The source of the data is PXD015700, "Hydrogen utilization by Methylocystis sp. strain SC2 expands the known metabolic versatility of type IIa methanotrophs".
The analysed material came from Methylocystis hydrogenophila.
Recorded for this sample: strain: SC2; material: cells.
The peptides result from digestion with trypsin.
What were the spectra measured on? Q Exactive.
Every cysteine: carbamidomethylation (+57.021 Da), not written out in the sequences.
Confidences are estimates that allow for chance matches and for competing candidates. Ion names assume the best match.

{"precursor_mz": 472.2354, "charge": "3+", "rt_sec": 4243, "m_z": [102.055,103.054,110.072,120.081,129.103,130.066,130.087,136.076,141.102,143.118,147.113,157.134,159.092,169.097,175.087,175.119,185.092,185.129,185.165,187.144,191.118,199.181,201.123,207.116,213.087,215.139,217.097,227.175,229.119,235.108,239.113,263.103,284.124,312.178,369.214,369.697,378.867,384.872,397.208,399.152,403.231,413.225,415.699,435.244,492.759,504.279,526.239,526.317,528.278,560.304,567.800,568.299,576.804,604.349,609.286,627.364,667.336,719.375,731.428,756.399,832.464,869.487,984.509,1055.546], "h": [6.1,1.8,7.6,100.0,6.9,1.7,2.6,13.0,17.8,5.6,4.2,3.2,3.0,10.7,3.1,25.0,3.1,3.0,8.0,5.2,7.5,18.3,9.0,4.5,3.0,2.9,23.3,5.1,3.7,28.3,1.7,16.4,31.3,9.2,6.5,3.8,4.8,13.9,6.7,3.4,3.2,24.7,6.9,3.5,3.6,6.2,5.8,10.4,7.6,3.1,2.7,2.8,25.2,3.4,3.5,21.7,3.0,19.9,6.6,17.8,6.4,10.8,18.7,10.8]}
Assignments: 175.119 is y1, 312.178 is y2, 413.225 is y3, 207.116 is y3 2+, 756.399 is y6, 869.487 is y7, 435.244 is y7 2+, 984.509 is y8, 492.759 is y8 2+, 1055.546 is y9, 528.278 is y9 2+, 576.804 is y10 2+, 384.872 is y10 3+, 263.103 is b2, 369.697 is y6-H2O 2+, 567.800 is y10-H2O 2+, 235.108 is a2, 141.102 is internal-PA-CO, 169.097 is internal-PA, 185.092 is internal-DP-CO, 187.144 is internal-TL-CO, 201.123 is internal-DL-CO, 213.087 is internal-DP, 215.139 is internal-TL, 229.119 is internal-DL, 239.113 is internal-TH, 284.124 is internal-DPA, 397.208 is internal-PADL, 399.152 is internal-DPAD, 102.055 is immonium E, 110.072 is immonium H, 120.081 is immonium F, 568.299 is y10-H2O 2+ isotope
Ranking:
1. FDPADLETLTHR (prob. 99%)
Calculated mass: 1413.6888 Da; Precursor mass error: -3.2 ppm; Explained intensity: 67%; Backbone bonds with an ion: 8 of 11; From protein: Glutamate--tRNA ligase (gltX, A0ABX6EJR6); Position in protein: 304-315; Measured neutral mass: 1413.684 Da; Residues the ladder does not order: F1-D2, E7-L9